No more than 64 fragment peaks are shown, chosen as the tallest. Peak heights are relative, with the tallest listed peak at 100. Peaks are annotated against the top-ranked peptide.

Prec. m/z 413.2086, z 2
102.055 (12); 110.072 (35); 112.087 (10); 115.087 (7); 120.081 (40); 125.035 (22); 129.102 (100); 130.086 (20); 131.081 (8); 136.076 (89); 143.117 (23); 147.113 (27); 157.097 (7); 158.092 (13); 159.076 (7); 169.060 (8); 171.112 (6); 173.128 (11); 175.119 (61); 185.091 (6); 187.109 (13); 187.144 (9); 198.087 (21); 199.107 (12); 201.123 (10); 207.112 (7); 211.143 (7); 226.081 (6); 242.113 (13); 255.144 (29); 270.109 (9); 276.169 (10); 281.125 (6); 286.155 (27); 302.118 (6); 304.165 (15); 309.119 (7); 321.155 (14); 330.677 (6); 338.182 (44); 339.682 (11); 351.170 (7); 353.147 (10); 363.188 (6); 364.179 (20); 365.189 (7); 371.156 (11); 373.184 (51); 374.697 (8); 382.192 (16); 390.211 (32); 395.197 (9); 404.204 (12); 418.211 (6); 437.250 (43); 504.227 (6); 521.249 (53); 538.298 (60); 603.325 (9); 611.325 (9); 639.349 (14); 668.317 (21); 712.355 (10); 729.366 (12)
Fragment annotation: 175.12 y1, 338.18 y2, 437.25 y3, 538.30 y4, 639.35 y5, 158.09 y1-NH3, 321.16 y2-NH3, 339.68 y6-H2O++, 169.06 b2-H2O, 270.11 b3-H2O, 371.16 b4-H2O, 102.06 a1, 159.08 a2, 404.20 prec-H2O++, 112.09 R-NH3 immonium, 136.08 Y immonium
Likeliest peptide: [+27.9949]-TGTTVYR
Assignment confidence: 90%
Lower-ranked matches: n/a
Elemental formula: C35H56N10O13; Monoisotopic mass: 824.4028 Da; Cleavages seen: 5 of 6; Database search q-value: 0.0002; Protein: Platelet glycoprotein 4 (Cd36, Q08857); Order taken from the database: T1-G2

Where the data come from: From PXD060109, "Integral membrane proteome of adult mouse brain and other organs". The specimen is from Mus musculus. Recorded for this sample: genotype: wild type; material: spleen; extract: integral membrane fraction (carbonate-extracted); time: adult. The digest was prepared with trypsin.